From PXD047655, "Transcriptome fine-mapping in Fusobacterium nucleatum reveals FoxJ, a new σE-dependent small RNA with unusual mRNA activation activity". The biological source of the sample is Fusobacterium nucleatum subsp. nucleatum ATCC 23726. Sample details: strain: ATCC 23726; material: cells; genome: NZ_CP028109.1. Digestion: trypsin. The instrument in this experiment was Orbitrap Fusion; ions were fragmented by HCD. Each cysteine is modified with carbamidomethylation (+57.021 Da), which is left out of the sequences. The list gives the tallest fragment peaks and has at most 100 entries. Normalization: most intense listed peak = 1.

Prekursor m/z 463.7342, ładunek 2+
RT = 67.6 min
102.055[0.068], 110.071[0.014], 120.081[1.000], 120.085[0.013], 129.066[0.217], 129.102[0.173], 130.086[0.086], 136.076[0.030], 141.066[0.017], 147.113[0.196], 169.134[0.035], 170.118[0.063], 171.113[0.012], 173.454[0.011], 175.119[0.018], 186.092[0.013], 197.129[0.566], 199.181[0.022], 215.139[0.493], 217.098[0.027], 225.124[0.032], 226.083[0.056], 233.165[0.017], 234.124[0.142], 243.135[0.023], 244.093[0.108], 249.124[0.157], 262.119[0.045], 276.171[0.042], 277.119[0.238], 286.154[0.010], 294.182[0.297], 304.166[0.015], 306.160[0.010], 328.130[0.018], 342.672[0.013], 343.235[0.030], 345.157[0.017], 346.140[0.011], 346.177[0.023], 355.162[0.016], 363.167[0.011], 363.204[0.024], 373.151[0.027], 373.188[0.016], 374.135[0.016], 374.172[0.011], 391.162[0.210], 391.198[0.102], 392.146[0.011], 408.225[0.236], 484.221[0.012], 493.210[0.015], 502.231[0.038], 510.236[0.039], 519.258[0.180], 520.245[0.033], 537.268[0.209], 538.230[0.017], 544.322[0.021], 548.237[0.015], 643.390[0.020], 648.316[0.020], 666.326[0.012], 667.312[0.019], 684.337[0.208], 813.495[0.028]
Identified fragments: y1 +K (147.11), y2 +F (294.18), y3 +N (408.23), y4 +E (537.27), y5 +F (684.34), y5++ (342.67), b2 +EI (243.14), y1-H2O (129.10), y1-NH3 (130.09), y2-H2O (276.17), y3-NH3 (391.20), y4-H2O (519.26), y4-NH3 (520.25), y5-H2O (666.33), y5-NH3 (667.31), b2-H2O (225.12), a1 (102.06), a2 (215.14), int. EN-H2O (226.08), int. NF-CO (234.12), int. EN (244.09), int. FE-CO (249.12), int. NF (262.12), int. FE (277.12), int. FEN-H2O (373.15), int. FEN (391.16), int. FENF (538.23), immonium F (120.08)
Match: EIFENFK [99%]
Modifications: none
Elemental formula: C44H63N9O13
Calculated monoisotopic mass: 925.4545 Da
Intensity explained: 74%
Backbone bonds with an ion: 5 of 6
Residues whose order the peaks leave open: E1-I2